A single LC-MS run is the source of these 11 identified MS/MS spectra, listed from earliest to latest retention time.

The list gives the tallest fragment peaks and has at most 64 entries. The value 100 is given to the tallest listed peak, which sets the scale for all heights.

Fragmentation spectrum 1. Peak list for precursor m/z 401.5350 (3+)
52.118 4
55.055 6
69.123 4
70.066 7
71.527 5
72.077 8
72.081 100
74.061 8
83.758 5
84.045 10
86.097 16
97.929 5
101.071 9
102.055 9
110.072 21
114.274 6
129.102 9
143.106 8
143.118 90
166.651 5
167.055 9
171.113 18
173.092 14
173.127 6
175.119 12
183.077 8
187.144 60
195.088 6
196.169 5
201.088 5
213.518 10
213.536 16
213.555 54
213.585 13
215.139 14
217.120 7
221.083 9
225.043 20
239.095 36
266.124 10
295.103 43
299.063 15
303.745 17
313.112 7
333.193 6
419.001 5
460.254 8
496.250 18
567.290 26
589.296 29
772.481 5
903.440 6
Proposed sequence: AVEAAGHAYASR
Assignment confidence: 99%
Mods: none | Calculated mass: 1201.5840 Da | Precursor mass error: -0.7 ppm | Explained intensity: 38% | Bond coverage: 6 of 11
Fragment assignments: 175.119 y_1 +R | 333.193 y_3 +AS | 496.250 y_4 +Y | 567.290 y_5 +A | 903.440 y_9 | 171.113 b_2 +AV | 143.118 a_2 | 266.124 int(AGH) | 72.081 Imm-V | 84.045 Imm-E-H2O | 102.055 Imm-E | 110.072 Imm-H

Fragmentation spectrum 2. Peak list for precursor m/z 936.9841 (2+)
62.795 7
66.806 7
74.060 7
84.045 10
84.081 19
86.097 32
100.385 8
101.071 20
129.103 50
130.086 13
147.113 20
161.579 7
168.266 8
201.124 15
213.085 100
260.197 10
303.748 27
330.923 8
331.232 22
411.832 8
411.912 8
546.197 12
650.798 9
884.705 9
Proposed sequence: LSDDDKKPTQDALDALK
Assignment confidence: 90%
Mods: none | Calculated mass: 1871.9476 Da | Precursor mass error: +3.2 ppm | Explained intensity: 53% | Bond coverage: 5 of 16
Fragment assignments: 147.113 y_1 +K | 260.197 y_2 +L | 331.232 y_3 +A | 201.124 b_2 +LS | 546.197 b_5 +DDD | 129.103 y_1-H2O | 130.086 y_1-NH3 | 74.060 Imm-T | 84.045 Imm-Q-NH3 | 84.081 Imm-K-NH3 | 86.097 Imm-L/I | 101.071 Imm-Q

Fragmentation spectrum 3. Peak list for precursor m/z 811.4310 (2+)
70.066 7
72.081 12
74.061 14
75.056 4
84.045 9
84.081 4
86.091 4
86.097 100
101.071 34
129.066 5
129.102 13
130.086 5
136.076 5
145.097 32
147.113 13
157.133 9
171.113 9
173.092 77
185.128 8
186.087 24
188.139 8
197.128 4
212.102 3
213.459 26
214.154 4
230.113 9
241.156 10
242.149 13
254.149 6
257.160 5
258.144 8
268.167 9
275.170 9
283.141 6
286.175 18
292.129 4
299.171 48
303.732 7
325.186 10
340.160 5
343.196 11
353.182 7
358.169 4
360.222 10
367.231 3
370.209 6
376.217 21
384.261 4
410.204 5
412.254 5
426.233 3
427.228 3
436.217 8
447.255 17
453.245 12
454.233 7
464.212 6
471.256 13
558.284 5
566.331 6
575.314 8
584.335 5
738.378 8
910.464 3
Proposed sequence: TALGQLQATYQATQK
Assignment confidence: 99%
Mods: none | Calculated mass: 1620.8471 Da | Precursor mass error: +0.2 ppm | Explained intensity: 81% | Bond coverage: 12 of 14
Fragment assignments: 147.113 y_1 +K | 275.170 y_2 +Q | 376.217 y_3 +T | 447.255 y_4 +A | 575.314 y_5 +Q | 738.378 y_6 +Y | 910.464 y_8 +AT | 173.092 b_2 +TA | 286.175 b_3 +L | 343.196 b_4 +G | 471.256 b_5 +Q | 584.335 b_6 +L | 129.102 y_1-H2O | 130.086 y_1-NH3 | 257.160 y_2-H2O | 258.144 y_2-NH3 | 558.284 y_5-NH3 | 268.167 b_3-H2O | 325.186 b_4-H2O | 453.245 b_5-H2O | 454.233 b_5-NH3 | 566.331 b_6-H2O | 74.061 a_1 | 145.097 a_2 | 157.133 int(AL-CO) | 171.113 int(LG) | 185.128 int(AL) | 186.087 int(GQ) | 212.102 int(TQ-H2O) | 214.154 int(QL-CO) | 230.113 int(TQ) | 242.149 int(QL) | 292.129 int(YQ) | 299.171 int(LGQ) | 370.209 int(QLQ) | 412.254 int(LGQL) | 427.228 int(GQLQ) | 464.212 int(QATY) | 84.045 Imm-Q-NH3 | 84.081 Imm-K-NH3 | 86.097 Imm-L/I | 101.071 Imm-Q | 136.076 Imm-Y

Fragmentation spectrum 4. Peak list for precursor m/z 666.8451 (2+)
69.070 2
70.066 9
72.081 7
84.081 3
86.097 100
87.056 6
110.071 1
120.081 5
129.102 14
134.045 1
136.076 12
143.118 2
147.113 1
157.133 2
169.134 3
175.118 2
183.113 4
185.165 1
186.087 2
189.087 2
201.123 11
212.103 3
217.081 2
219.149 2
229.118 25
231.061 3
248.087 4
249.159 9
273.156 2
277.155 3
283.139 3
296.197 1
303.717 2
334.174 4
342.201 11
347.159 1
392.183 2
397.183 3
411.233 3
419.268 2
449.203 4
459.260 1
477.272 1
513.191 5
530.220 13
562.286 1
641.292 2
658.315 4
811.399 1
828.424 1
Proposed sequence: IDLYGIKPNAND
Assignment confidence: 99%
Mods: none | Calculated mass: 1331.6721 Da | Precursor mass error: +2.6 ppm | Explained intensity: 81% | Bond coverage: 8 of 11
Fragment assignments: 134.045 y_1 +D | 248.087 y_2 +N | 530.220 y_5 +PNA | 658.315 y_6 +K | 828.424 y_8 +GI | 229.118 b_2 +ID | 342.201 b_3 +L | 562.286 b_5 +YG | 231.061 y_2-NH3 | 513.191 y_5-NH3 | 641.292 y_6-NH3 | 811.399 y_8-NH3 | 201.123 a_2 | 186.087 int(NA) | 212.103 int(PN) | 249.159 int(LY-CO) | 277.155 int(LY) | 283.139 int(PNA) | 334.174 int(LYG) | 392.183 int(DLY) | 397.183 int(PNAN) | 411.233 int(KPNA) | 449.203 int(DLYG) | 70.066 Imm-P | 84.081 Imm-K-NH3 | 86.097 Imm-L/I | 87.056 Imm-N | 136.076 Imm-Y

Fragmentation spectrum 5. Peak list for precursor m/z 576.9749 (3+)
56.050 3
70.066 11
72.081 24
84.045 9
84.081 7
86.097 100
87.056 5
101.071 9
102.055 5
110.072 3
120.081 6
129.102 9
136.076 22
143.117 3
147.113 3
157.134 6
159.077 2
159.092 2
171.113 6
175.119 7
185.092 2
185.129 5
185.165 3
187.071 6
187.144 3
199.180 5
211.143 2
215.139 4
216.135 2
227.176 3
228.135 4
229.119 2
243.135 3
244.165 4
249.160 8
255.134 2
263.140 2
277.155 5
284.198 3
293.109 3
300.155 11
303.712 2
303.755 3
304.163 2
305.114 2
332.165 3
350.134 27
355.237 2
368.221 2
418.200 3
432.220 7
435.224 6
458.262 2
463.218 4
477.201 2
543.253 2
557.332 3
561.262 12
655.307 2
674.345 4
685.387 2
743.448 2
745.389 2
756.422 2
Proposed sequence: SKELVQALDALEQER
Assignment confidence: 99%
Mods: none | Calculated mass: 1727.9054 Da | Precursor mass error: -1.4 ppm | Explained intensity: 58% | Bond coverage: 11 of 14
Fragment assignments: 175.119 y_1 +R | 304.163 y_2 +E | 432.220 y_3 +Q | 561.262 y_4 +E | 674.345 y_5 +L | 745.389 y_6 +A | 216.135 b_2 +SK | 458.262 b_4 +EL | 557.332 b_5 +V | 685.387 b_6 +Q | 756.422 b_7 +A | 543.253 y_4-H2O | 157.134 int(AL-CO) | 159.077 int(DA-CO) | 185.129 int(AL) | 187.071 int(DA) | 215.139 int(EL-CO) | 228.135 int(VQ) | 229.119 int(LD) | 243.135 int(EL) | 300.155 int(ALD) | 72.081 Imm-V | 84.045 Imm-E-H2O | 84.081 Imm-K-NH3 | 86.097 Imm-L/I | 101.071 Imm-Q | 102.055 Imm-E

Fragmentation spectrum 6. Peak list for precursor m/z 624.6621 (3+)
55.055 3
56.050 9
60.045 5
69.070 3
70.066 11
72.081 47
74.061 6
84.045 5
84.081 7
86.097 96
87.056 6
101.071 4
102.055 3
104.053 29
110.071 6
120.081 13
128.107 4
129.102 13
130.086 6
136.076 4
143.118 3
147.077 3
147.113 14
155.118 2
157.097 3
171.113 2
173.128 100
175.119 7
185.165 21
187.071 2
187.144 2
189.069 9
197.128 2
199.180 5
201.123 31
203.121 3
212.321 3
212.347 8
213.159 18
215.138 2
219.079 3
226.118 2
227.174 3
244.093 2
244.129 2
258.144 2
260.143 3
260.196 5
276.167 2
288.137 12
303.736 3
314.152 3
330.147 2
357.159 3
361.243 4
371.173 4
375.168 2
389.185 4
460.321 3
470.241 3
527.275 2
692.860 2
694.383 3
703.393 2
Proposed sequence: SIMGVMSLGVGHGADVTIK
Assignment confidence: 90%
Mods: none | Calculated mass: 1870.9645 Da | Precursor mass error: -0.0 ppm | Explained intensity: 73% | Bond coverage: 7 of 18
Fragment assignments: 147.113 y_1 +K | 74.061 y_1 2+ | 260.196 y_2 +I | 361.243 y_3 +T | 703.393 y_7 | 692.860 y_14 2+ | 201.123 b_2 +SI | 389.185 b_4 +MG | 129.102 y_1-H2O | 130.086 y_1-NH3 | 314.152 b_3-H2O | 371.173 b_4-H2O | 470.241 b_5-H2O | 60.045 a_1 | 173.128 a_2 | 143.118 int(LG-CO) | 157.097 int(GV) | 171.113 int(LG) | 187.071 int(AD) | 187.144 int(TI-CO) | 189.069 int(MG) | 197.128 int(TI-H2O) | 215.138 int(TI) | 219.079 int(MS) | 244.093 int(GAD) | 258.144 int(SLG) | 288.137 int(MGV) | 375.168 int(GVMS) | 72.081 Imm-V | 84.081 Imm-K-NH3 | 86.097 Imm-L/I | 104.053 Imm-M | 110.071 Imm-H

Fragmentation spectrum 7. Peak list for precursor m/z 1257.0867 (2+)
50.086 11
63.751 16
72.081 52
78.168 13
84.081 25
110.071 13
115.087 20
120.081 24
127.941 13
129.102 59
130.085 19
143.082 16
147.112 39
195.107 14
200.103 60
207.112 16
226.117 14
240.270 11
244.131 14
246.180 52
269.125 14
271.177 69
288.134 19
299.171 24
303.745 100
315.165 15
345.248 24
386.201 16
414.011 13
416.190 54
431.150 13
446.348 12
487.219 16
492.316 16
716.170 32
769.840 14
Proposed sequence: AAGVSFAENDQAESLAEDTDFVVK
Assignment confidence: 90%
Mods: none | Calculated mass: 2512.1605 Da | Precursor mass error: -0.7 ppm | Explained intensity: 56% | Bond coverage: 8 of 23
Fragment assignments: 147.112 y_1 +K | 246.180 y_2 +V | 345.248 y_3 +V | 492.316 y_4 +F | 143.082 b_2 +AA | 200.103 b_3 +G | 299.171 b_4 +V | 386.201 b_5 +S | 129.102 y_1-H2O | 130.085 y_1-NH3 | 115.087 a_2 | 271.177 a_4 | 315.165 int(AGVS) | 72.081 Imm-V | 84.081 Imm-K-NH3 | 120.081 Imm-F

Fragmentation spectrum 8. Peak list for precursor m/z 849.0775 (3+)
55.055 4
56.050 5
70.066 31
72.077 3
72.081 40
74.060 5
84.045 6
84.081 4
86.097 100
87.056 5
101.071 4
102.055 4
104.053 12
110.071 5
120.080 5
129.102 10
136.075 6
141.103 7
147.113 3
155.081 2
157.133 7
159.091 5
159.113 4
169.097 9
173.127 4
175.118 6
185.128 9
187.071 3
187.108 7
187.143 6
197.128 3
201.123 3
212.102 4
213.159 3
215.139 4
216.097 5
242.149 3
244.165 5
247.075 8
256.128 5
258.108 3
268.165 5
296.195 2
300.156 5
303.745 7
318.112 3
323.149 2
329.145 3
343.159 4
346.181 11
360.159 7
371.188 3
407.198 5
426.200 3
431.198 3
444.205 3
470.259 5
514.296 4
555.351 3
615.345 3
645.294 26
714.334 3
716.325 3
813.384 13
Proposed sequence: VSSSTLNDVLMDALATNPAPSDNGR
Assignment confidence: 90%
Mods: none | Calculated mass: 2544.2126 Da | Precursor mass error: -0.8 ppm | Explained intensity: 74% | Bond coverage: 6 of 24
Fragment assignments: 175.118 y_1 +R | 346.181 y_3 +NG | 645.294 y_6 +PSD | 323.149 y_6 2+ | 716.325 y_7 +A | 813.384 y_8 +P | 407.198 y_8 2+ | 187.108 b_2 +VS | 169.097 b_2-H2O | 256.128 b_3-H2O | 343.159 b_4-H2O | 444.205 b_5-H2O | 159.113 a_2 | 157.133 int(AL-CO) | 185.128 int(AL) | 187.071 int(DA) | 187.143 int(TL-CO) | 197.128 int(TL-H2O) | 212.102 int(NP) | 213.159 int(VL) | 215.139 int(TL) | 216.097 int(TN) | 247.075 int(MD) | 300.156 int(DAL) | 318.112 int(MDA) | 329.145 int(NDV) | 360.159 int(LMD) | 371.188 int(DALA) | 70.066 Imm-P | 72.081 Imm-V | 74.060 Imm-T | 86.097 Imm-L/I | 87.056 Imm-N | 104.053 Imm-M

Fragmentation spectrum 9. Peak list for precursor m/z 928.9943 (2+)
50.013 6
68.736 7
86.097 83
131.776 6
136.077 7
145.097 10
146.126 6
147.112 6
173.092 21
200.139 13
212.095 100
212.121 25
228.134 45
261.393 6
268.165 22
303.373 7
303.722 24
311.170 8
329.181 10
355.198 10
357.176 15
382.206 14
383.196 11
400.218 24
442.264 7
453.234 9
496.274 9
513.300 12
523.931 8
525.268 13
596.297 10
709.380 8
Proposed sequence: ATLNLEFYPVLAGSAYK
Assignment confidence: 90%
Mods: none | Calculated mass: 1855.9720 Da | Precursor mass error: +1.1 ppm | Explained intensity: 62% | Bond coverage: 7 of 16
Fragment assignments: 147.112 y_1 +K | 525.268 y_5 | 596.297 y_6 +A | 709.380 y_7 +L | 173.092 b_2 +AT | 400.218 b_4 +LN | 513.300 b_5 +L | 268.165 b_3-H2O | 382.206 b_4-H2O | 383.196 b_4-NH3 | 496.274 b_5-NH3 | 145.097 a_2 | 200.139 int(LN-CO) | 228.134 int(LN) | 311.170 int(TLN-H2O) | 329.181 int(TLN) | 357.176 int(NLE) | 442.264 int(TLNL) | 86.097 Imm-L/I | 136.077 Imm-Y

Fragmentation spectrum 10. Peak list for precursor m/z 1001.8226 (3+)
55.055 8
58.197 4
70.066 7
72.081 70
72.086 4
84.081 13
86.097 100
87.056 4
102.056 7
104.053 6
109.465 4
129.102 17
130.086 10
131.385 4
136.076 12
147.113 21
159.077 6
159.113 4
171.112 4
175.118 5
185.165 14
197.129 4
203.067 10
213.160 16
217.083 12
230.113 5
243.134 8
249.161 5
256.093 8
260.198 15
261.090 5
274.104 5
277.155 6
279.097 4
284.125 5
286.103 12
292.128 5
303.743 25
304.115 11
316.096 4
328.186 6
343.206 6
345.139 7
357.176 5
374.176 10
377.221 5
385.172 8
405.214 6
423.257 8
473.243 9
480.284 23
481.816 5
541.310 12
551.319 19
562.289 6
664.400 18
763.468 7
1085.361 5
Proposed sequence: TDSVNGMKEDSELVDSAADYLVIAGYIK
Assignment confidence: 90%
Mods: none | Calculated mass: 3002.4430 Da | Precursor mass error: +1.0 ppm | Explained intensity: 77% | Bond coverage: 9 of 27
Fragment assignments: 147.113 y_1 +K | 260.198 y_2 +I | 423.257 y_3 +Y | 480.284 y_4 +G | 551.319 y_5 +A | 664.400 y_6 +I | 763.468 y_7 +V | 217.083 b_2 +TD | 304.115 b_3 +S | 129.102 y_1-H2O | 130.086 y_1-NH3 | 286.103 b_3-H2O | 385.172 b_4-H2O | 159.077 int(SA) | 185.165 int(LV-CO) | 203.067 int(DS) | 213.160 int(LV) | 230.113 int(SAA) | 243.134 int(EL) | 249.161 int(YL-CO) | 256.093 int(DSA-H2O) | 274.104 int(DSA) | 277.155 int(YL) | 279.097 int(DY) | 292.128 int(AGY) | 328.186 int(LVD) | 345.139 int(DSAA) | 405.214 int(IAGY) | 72.081 Imm-V | 84.081 Imm-K-NH3 | 86.097 Imm-L/I | 87.056 Imm-N | 102.056 Imm-E | 104.053 Imm-M | 136.076 Imm-Y

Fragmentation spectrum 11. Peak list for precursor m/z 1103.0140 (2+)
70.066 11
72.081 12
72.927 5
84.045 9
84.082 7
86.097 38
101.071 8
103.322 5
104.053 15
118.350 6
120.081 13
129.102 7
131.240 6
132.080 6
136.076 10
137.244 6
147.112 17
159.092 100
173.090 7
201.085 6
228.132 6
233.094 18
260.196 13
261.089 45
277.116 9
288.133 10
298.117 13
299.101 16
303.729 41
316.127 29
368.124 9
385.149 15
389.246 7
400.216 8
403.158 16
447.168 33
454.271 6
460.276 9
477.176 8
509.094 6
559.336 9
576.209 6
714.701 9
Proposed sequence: MEWESFFEPYTQAVAELK
Assignment confidence: 90%
Mods: none | Calculated mass: 2204.0136 Da | Precursor mass error: -0.1 ppm | Explained intensity: 76% | Bond coverage: 6 of 17
Fragment assignments: 147.112 y_1 +K | 260.196 y_2 +L | 460.276 y_4 +AE | 261.089 b_2 +ME | 447.168 b_3 +W | 576.209 b_4 +E | 129.102 y_1-H2O | 233.094 a_2 | 173.090 int(AE-CO) | 201.085 int(AE) | 277.116 int(FE) | 288.133 int(EW-CO) | 298.117 int(EW-H2O) | 316.127 int(EW) | 385.149 int(WES-H2O) | 400.216 int(TQAV) | 403.158 int(WES) | 70.066 Imm-P | 72.081 Imm-V | 84.045 Imm-E-H2O | 84.082 Imm-K-NH3 | 86.097 Imm-L/I | 101.071 Imm-Q | 104.053 Imm-M | 120.081 Imm-F | 136.076 Imm-Y | 159.092 Imm-W

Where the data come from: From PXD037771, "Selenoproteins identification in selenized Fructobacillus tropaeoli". Sample species: Fructobacillus tropaeoli. Sample details: strain: CRL 2034; material: cell-free extract; medium: MRSf; time: 24 h growth; extract: size-exclusion chromatography selenium peak fraction, trypsin digest. The protease here was trypsin. Spectra were recorded on Q Exactive HF using HCD fragmentation.